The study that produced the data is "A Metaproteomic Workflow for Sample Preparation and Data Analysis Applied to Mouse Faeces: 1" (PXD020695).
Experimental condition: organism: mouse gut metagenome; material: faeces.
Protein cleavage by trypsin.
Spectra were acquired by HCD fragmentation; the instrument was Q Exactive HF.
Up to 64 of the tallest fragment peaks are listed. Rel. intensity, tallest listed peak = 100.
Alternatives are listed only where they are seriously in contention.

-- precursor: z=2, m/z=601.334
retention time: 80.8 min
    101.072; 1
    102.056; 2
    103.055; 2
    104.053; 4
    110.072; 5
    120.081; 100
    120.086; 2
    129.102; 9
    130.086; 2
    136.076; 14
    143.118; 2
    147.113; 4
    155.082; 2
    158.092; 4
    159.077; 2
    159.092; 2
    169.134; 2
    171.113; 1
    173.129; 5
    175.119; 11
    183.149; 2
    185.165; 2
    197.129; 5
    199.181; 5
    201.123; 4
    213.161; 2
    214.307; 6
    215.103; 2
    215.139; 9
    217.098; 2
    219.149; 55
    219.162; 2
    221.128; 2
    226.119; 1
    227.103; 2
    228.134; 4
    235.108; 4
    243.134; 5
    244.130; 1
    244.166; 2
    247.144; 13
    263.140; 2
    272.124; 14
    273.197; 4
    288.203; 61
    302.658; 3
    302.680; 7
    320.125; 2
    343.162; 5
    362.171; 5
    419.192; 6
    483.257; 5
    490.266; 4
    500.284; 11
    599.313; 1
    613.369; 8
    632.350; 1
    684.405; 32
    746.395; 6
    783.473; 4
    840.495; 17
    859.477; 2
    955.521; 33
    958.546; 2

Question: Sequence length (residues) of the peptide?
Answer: The peptide has 11 residues.

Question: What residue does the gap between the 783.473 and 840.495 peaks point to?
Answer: Peak-to-peak difference 57.022; matches glycine (G), residue mass 57.021.

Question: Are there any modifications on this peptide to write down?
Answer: Negative.

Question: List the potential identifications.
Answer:
1. FVDGVAIPDLR (prob. 0.99)

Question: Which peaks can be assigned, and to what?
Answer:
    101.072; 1 unknown
    102.056; 2 unknown
    103.055; 2 unknown
    104.053; 4 unknown
    110.072; 5 unknown
    120.081; 100 imm F
    120.086; 2 unknown
    129.102; 9 unknown
    130.086; 2 unknown
    136.076; 14 unknown
    143.118; 2 int VA-CO
    147.113; 4 unknown
    155.082; 2 unknown
    158.092; 4 y1-NH3
    159.077; 2 unknown
    159.092; 2 unknown
    169.134; 2 unknown
    171.113; 1 int VA
    173.129; 5 unknown
    175.119; 11 y1
    183.149; 2 unknown
    185.165; 2 unknown
    197.129; 5 unknown
    199.181; 5 unknown
    201.123; 4 unknown
    213.161; 2 unknown
    214.307; 6 unknown
    215.103; 2 int VD
    215.139; 9 unknown
    217.098; 2 unknown
    219.149; 55 a2
    219.162; 2 unknown
    221.128; 2 unknown
    226.119; 1 unknown
    227.103; 2 unknown
    228.134; 4 int GVA
    235.108; 4 unknown
    243.134; 5 unknown
    244.130; 1 unknown
    244.166; 2 unknown
    247.144; 13 b2
    263.140; 2 unknown
    272.124; 14 int VDG
    273.197; 4 unknown
    288.203; 61 y2
    302.658; 3 unknown
    302.680; 7 unknown
    320.125; 2 unknown
    343.162; 5 int DGVA
    362.171; 5 b3
    419.192; 6 b4
    483.257; 5 y4-NH3
    490.266; 4 unknown
    500.284; 11 y4
    599.313; 1 unknown
    613.369; 8 y5
    632.350; 1 unknown
    684.405; 32 y6
    746.395; 6 unknown
    783.473; 4 y7
    840.495; 17 y8
    859.477; 2 unknown
    955.521; 33 y9
    958.546; 2 unknown

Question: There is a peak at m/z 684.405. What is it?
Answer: Ion y6 is the peak at m/z 684.405: the last 6 residues (AIPDLR), charge 1+.

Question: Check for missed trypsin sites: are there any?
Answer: Count: 0.

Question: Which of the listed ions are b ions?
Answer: b2, b3 and b4.